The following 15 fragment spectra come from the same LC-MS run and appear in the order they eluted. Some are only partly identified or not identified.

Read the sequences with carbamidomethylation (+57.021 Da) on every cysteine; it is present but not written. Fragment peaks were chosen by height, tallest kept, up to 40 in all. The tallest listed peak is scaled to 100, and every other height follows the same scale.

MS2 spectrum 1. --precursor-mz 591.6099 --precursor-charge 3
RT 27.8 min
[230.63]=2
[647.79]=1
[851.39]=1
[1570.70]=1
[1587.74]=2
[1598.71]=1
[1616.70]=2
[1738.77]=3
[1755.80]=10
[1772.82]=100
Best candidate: ANHRGGSGNFAEDRER
Match probability: 0.90
Other possibilities: none found
Precursor error: -1.1 ppm
Order taken from the database: A1-N2, H3-R4, G5-N9, F10-D13, R14-E15
Interpreted peaks:
* 230.63 = y(3)²⁺
* 647.79 = y(12)²⁺
* 851.39 = b(9)
* 1570.70 = y(14)-NH3
* 1587.74 = y(14)
* 1598.71 = b(15)
* 1772.82 = precursor

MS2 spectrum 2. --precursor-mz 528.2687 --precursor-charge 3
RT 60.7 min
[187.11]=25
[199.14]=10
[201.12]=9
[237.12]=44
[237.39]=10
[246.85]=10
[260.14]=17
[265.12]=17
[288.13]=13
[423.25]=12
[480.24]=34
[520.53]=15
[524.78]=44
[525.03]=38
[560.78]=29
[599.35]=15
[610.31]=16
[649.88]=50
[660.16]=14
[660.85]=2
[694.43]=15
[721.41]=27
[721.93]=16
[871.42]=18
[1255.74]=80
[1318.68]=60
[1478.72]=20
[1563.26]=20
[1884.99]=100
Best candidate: TYVVMEEVKQSNR
Match probability: 0.90
Other possibilities: none found
Precursor error: +1.4 ppm
Order taken from the database: T1-Y2, M5-R13
Interpreted peaks:
* 237.12 = a(2)
* 265.12 = b(2)
* 560.78 = y(9)²⁺
* 610.31 = y(10)²⁺
* 1318.68 = y(11)

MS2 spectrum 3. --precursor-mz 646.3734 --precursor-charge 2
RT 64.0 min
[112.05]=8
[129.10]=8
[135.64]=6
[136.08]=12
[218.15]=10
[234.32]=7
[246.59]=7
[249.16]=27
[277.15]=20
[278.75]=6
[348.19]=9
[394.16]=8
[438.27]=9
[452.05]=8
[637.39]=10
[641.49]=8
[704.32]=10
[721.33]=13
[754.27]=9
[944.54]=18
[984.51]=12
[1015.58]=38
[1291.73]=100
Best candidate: LYAADSRLIAAK
Match probability: 0.90
Other possibilities: none found
Precursor error: +2.1 ppm
Order taken from the database: L1-Y2, A4-A10, A11-K12
Interpreted peaks:
* 129.10 = y(1)-H2O
* 136.08 = immonium Y
* 218.15 = y(2)
* 249.16 = a(2)
* 277.15 = b(2)
* 348.19 = b(3)
* 944.54 = y(9)
* 1015.58 = y(10)
* 1291.73 = precursor

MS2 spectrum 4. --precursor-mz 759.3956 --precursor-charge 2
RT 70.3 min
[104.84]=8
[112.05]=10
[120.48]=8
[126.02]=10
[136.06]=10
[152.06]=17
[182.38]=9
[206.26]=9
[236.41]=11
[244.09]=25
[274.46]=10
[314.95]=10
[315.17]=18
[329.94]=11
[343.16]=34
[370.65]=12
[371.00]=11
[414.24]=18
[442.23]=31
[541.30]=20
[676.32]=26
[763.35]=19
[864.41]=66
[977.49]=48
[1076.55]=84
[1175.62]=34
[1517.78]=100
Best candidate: GADVVVLTSGQTENK
Match probability: 0.99
Other possibilities: none found
Precursor error: +2.2 ppm
Order taken from the database: G1-D3, G10-K15
Interpreted peaks:
* 244.09 = b(3)
* 315.17 = a(4)
* 343.16 = b(4)
* 414.24 = a(5)
* 442.23 = b(5)
* 541.30 = b(6)
* 676.32 = y(6)
* 763.35 = y(7)
* 864.41 = y(8)
* 977.49 = y(9)
* 1076.55 = y(10)
* 1175.62 = y(11)
* 1517.78 = precursor

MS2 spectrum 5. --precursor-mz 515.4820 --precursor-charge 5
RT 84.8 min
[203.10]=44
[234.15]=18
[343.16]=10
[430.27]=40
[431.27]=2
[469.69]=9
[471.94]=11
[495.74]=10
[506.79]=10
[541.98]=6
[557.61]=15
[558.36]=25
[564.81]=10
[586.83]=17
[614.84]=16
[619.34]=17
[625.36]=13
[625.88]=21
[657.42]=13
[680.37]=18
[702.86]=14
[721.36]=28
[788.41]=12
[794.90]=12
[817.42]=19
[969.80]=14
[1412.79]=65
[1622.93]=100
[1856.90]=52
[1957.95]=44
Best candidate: TENTRVSYPIYHIDNIVKPVSK
Match probability: 0.90
Other possibilities: none found
Precursor error: +3.4 ppm
Order taken from the database: T1-Y8, P9-I10, H12-I16, P19-V20, S21-K22
Interpreted peaks:
* 203.10 = a(2)
* 234.15 = y(2)
* 343.16 = internal IDN
* 430.27 = y(4)
* 558.36 = y(5)
* 625.36 = y(11)²⁺
* 657.42 = y(6)
* 1412.79 = y(12)
* 1622.93 = y(14)

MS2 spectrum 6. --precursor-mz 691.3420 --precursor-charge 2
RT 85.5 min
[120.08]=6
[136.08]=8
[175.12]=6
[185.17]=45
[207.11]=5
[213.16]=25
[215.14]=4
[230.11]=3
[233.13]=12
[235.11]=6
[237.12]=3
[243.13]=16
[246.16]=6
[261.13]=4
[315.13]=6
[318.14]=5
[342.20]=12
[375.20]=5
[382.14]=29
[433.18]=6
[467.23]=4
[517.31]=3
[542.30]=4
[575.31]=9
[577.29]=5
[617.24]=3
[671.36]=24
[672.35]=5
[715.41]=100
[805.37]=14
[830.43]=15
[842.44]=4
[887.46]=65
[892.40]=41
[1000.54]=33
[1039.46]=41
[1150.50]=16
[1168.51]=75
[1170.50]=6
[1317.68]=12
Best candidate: YAM[+15.9949]IGDPTGALTR
Match probability: 0.95
Other possibilities: none found
Precursor error: -0.9 ppm
Order taken from the database: Y1-A2, P7-T8, G9-T12
Interpreted peaks:
* 136.08 = immonium Y
* 175.12 = y(1)
* 207.11 = a(2)
* 230.11 = internal TGA
* 235.11 = b(2)
* 318.14 = b(3)-CH4SO
* 382.14 = b(3)
* 433.18 = internal M[+15.9949]IGD
* 517.31 = y(5)
* 715.41 = y(7)
* 830.43 = y(8)
* 887.46 = y(9)
* 1000.54 = y(10)
Looks chimeric with: VIEFSDDSIEAR (2+, m/z 690.84): b(2) 213.16, y(2) 246.16, b(3) 342.20, y(3) 375.20, y(5) 575.31, y(7) 805.37, y(8) 892.40, y(9) 1039.46, y(10) 1168.51

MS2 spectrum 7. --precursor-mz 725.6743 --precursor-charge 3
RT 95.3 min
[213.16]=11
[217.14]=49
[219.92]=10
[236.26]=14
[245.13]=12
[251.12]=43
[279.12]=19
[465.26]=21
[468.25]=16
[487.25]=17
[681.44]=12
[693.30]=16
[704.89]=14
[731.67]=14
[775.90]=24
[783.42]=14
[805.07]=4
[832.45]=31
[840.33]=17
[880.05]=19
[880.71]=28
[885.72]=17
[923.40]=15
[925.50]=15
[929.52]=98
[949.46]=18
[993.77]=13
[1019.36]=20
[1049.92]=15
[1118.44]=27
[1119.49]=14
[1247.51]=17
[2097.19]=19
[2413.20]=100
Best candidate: MFACEHENVQPDILCLAK
Match probability: 0.90
Other possibilities: none found
Precursor error: +2.4 ppm
Order taken from the database: M1-F2, A3-N8, D12-K18
Interpreted peaks:
* 251.12 = a(2)
* 279.12 = b(2)
* 465.26 = y(8)²⁺
* 832.45 = y(7)
* 929.52 = y(8)
* 1019.36 = b(8)
* 1118.44 = b(9)

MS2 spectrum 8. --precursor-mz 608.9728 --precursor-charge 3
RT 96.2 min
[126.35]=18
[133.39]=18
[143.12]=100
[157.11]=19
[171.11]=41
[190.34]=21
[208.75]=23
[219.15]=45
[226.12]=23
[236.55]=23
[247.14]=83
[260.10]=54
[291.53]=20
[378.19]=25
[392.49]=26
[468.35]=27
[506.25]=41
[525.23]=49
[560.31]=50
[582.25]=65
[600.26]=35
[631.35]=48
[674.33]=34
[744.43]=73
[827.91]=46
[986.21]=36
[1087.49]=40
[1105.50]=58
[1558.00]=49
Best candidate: AVAFM[+15.9949]MDDALLAGERAK
Match probability: 0.50
Other possibilities: AVAFMM[+15.9949]DDALLAGERAK (0.40)
Interpreted peaks (best match):
* 143.12 = a(2)
* 171.11 = b(2)
* 560.31 = y(5)
* 631.35 = y(6)
* 744.43 = y(7)
* 827.91 = y(15)²⁺

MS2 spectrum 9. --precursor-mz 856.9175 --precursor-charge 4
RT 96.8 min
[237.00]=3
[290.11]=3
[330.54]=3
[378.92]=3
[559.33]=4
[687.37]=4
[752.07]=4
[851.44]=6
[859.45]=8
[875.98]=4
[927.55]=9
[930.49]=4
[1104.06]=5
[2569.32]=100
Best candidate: YGENSHQQAAFYIEENVKEASVATAQQVQGK
Match probability: 0.60
Other possibilities: none found
Interpreted peaks:
* 559.33 = y(5)
* 687.37 = y(6)
* 859.45 = y(8)
* 930.49 = y(9)

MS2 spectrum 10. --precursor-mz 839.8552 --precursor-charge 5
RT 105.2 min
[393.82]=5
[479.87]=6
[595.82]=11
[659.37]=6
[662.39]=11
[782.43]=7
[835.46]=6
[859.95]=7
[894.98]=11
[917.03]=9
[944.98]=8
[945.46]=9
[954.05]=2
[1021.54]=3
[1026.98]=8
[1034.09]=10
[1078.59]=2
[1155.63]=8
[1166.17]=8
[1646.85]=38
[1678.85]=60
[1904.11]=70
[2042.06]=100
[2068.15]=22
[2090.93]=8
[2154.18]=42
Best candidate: IQVSPTKPLATQRDLALAYSPGVAAPCLEIEKDPLAAYK
Match probability: 0.60
Other possibilities: none found
Interpreted peaks:
* 662.39 = y(6)
* 894.98 = y(16)²⁺
* 917.03 = b(17)²⁺
* 1021.54 = y(19)²⁺
* 1034.09 = b(19)²⁺
* 1646.85 = y(14)
* 1904.11 = b(18)
* 2042.06 = y(19)
* 2154.18 = b(20)

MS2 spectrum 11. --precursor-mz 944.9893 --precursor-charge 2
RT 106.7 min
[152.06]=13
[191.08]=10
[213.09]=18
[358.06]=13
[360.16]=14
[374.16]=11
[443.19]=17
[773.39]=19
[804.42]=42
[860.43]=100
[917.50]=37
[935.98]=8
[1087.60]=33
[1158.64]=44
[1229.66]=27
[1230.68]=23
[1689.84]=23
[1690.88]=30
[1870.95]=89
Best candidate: QAPDFTAAAVLGSGEIVDK
Match probability: 0.90
Other possibilities: none found
Precursor error: +3.3 ppm
Order taken from the database: Q1-A2, P3-T6, A9-V10, G12-K19
Interpreted peaks:
* 360.16 = internal PDF
* 804.42 = y(8)
* 917.50 = y(9)
* 935.98 = precursor-H2O²⁺
* 1087.60 = y(11)
* 1158.64 = y(12)
* 1229.66 = y(13)
* 1689.84 = y(17)

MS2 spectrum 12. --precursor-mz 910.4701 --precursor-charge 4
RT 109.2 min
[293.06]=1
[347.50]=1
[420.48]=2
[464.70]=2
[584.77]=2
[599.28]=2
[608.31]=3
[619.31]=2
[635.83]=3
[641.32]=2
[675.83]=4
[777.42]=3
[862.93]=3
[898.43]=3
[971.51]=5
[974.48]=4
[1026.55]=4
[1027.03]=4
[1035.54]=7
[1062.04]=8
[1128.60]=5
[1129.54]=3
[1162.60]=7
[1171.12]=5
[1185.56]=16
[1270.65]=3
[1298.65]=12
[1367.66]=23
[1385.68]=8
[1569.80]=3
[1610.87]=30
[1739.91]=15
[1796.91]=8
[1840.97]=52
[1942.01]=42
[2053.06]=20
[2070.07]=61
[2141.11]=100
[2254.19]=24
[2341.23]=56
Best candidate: GLTQASRNANDGISIAQTTEGALNEINNNLQRVR
Match probability: 0.90
Other possibilities: none found
Precursor error: -0.2 ppm
Order taken from the database: G1-G12, A22-R34
Interpreted peaks:
* 584.77 = b(12)-NH3²⁺
* 641.32 = b(13)-NH3²⁺
* 777.42 = y(13)²⁺
* 971.51 = y(17)²⁺
* 1027.03 = y(18)-NH3²⁺
* 1035.54 = y(18)²⁺
* 1162.60 = y(21)-NH3²⁺
* 1171.12 = y(21)²⁺
* 1185.56 = b(12)
* 1270.65 = a(13)
* 1298.65 = b(13)
* 1385.68 = b(14)
* 1569.80 = b(16)
* 1610.87 = y(14)
* 1739.91 = y(15)
* 1840.97 = y(16)
* 1942.01 = y(17)
* 2053.06 = y(18)-NH3
* 2070.07 = y(18)
* 2141.11 = y(19)
* 2254.19 = y(20)
* 2341.23 = y(21)

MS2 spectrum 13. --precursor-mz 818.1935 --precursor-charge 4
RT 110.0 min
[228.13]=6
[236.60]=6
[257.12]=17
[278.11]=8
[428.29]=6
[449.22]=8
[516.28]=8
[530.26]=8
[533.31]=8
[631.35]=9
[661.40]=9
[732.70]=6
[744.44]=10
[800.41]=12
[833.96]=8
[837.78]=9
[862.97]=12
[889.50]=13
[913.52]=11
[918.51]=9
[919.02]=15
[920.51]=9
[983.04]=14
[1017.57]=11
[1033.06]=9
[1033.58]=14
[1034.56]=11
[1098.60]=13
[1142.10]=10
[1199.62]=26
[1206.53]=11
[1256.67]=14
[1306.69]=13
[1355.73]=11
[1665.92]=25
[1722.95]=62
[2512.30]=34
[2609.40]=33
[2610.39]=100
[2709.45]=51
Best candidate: LGYNLVVLDSQNNPAKELANVQDLTVRGTK
Match probability: 0.90
Other possibilities: none found
Precursor error: +1.0 ppm
Order taken from the database: L1-L5, P14-V21, D23-L24, V26-K30
Interpreted peaks:
* 228.13 = internal NL
* 278.11 = internal YN
* 661.40 = y(6)
* 837.78 = y(23)³⁺
* 862.97 = y(16)-H2O²⁺
* 889.50 = y(8)
* 920.51 = y(17)²⁺
* 1017.57 = y(9)
* 1034.56 = y(19)²⁺
* 1098.60 = y(20)²⁺
* 1142.10 = y(21)²⁺
* 1199.62 = y(22)²⁺
* 1355.73 = b(25)²⁺
* 2609.40 = b(24)
* 2610.39 = y(24)
* 2709.45 = y(25)

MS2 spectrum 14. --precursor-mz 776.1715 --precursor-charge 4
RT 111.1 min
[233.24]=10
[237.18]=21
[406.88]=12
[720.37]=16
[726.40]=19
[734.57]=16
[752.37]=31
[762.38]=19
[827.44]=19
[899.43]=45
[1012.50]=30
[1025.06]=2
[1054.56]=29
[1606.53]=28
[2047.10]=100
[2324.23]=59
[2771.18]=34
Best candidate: GRILDNGTVQPLDVKVGDIVIFNDGYGVK
Match probability: 0.60
Other possibilities: none found
Interpreted peaks:
* 726.40 = b(7)
* 752.37 = y(7)
* 827.44 = b(8)
* 899.43 = y(8)
* 1012.50 = y(9)
* 1054.56 = b(10)

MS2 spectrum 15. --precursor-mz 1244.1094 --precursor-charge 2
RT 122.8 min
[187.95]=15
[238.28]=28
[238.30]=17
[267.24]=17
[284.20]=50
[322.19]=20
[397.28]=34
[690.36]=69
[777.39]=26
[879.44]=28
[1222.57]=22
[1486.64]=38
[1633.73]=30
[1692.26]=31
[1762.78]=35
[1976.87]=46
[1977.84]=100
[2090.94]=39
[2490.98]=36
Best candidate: IAVLITDEFEDSEFTSPAAEFR
Match probability: 0.90
Other possibilities: none found
Precursor error: +7.6 ppm
Order taken from the database: I1-V3, T6-T15, P17-E20, F21-R22
Interpreted peaks:
* 284.20 = b(3)
* 322.19 = y(2)
* 397.28 = b(4)
* 690.36 = y(6)
* 777.39 = y(7)
* 1977.84 = y(17)
* 2090.94 = y(18)

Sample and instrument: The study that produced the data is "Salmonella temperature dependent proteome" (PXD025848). The material is from Salmonella enterica subsp. enterica serovar Typhimurium str. 14028S. The sample: strain: 14028s (NCTC 12023); genotype: wild type; material: whole cell lysate; treatment: growth temperature 20 °C; medium: LB medium. Peptides were produced with trypsin as the protease. Measurements were performed with Q Exactive as the instrument.